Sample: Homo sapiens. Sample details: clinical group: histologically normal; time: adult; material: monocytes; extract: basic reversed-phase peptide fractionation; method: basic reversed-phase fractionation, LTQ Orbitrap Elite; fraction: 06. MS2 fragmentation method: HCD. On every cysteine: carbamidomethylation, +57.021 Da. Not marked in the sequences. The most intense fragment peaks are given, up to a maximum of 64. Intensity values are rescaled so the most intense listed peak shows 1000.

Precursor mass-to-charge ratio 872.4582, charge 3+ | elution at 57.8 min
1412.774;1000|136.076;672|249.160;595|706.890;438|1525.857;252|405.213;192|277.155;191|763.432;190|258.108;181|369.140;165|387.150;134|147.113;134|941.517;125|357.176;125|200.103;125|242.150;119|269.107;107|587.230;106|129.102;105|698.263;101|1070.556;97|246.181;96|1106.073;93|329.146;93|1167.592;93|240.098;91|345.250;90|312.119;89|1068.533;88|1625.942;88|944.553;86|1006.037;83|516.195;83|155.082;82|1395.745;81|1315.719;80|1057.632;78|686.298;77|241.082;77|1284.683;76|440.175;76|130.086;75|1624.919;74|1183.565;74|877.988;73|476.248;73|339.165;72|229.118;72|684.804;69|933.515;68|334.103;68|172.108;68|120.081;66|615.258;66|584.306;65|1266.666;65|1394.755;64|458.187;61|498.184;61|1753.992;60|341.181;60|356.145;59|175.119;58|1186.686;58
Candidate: YLQAEEQEVLPEELSNRLEVVK, firm, 99%
Mods: none | Chemical formula: C115H187N29O40 | Calculated monoisotopic mass: 2614.3490 Da | Mass error: +1.4 ppm | Backbone bonds with an ion: 15 of 21 | Source protein: Uncharacterized protein CXorf38 (CXorf38, Q8TB03) | Location: 255-276 | Neutral mass: 2614.353 Da
Fragment matches: 129.102: y1-H2O, 130.086: y1-NH3, 136.076: immonium Y, 147.113: y1, 172.108: int. QA-CO, 200.103: int. QA, 229.118: int. EV, 240.098: int. EQ-H2O, 242.150: int. LQ, 246.181: y2, 249.160: a2, 258.108: int. EQ, 277.155: b2, 329.146: int. QAE, 339.165: int. QEV-H2O, 345.250: y3, 356.145: int. PEE, 357.176: int. QEV, 369.140: int. EEQ-H2O, 387.150: int. EEQ, 405.213: b3, 458.187: int. QAEE, 476.248: b4, 516.195: int. EEQE, 706.890: y12++, 763.432: y13++, 941.517: y16++, 944.553: y8, 1006.037: y17++, 1057.632: y9, 1070.556: y18++, 1106.073: y19++, 1186.686: y10, 1315.719: y11, 1394.755: y12-H2O, 1395.745: y12-NH3, 1412.774: y12, 1525.857: y13, 1624.919: y14